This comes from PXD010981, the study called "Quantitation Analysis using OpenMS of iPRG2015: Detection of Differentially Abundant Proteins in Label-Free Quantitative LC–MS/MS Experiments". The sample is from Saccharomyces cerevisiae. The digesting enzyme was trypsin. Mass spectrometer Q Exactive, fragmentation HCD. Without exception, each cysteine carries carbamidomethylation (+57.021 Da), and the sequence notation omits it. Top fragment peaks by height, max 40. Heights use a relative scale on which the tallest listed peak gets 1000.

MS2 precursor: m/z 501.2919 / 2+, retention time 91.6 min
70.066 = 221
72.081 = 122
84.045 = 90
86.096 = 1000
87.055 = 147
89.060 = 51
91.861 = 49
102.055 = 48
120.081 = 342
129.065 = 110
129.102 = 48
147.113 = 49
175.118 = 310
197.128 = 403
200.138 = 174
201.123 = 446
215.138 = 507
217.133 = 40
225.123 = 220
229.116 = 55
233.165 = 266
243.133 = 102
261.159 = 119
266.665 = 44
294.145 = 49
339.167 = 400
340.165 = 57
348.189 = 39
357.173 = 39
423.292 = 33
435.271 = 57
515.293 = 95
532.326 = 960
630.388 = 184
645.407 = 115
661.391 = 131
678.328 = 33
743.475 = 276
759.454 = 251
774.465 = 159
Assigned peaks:
y1 +R 175.118
y3 +FL 435.271
y4 +P 532.326
y4^2 266.665
y5 +L 645.407
y6 +N 759.454
b2 +EI 243.133
b3 +N 357.173
y4-NH3 515.293
b2-H2O 225.123
b3-H2O 339.167
a1 102.055
a2 215.138
internal FL-CO 233.165
internal FL 261.159
P immonium 70.066
E-H2O immonium 84.045
L/I immonium 86.096
N immonium 87.055
F immonium 120.081
Top candidate: EINLPFLR [very high]
Modified residues: none
Elemental formula: C47H76N12O12
Calculated mass: 1000.5706 Da
Precursor mass error: -1.3 ppm
From protein: Putative tyrosine-protein phosphatase OCA6 (OCA6, Q12454)
Measured neutral mass: 1000.569 Da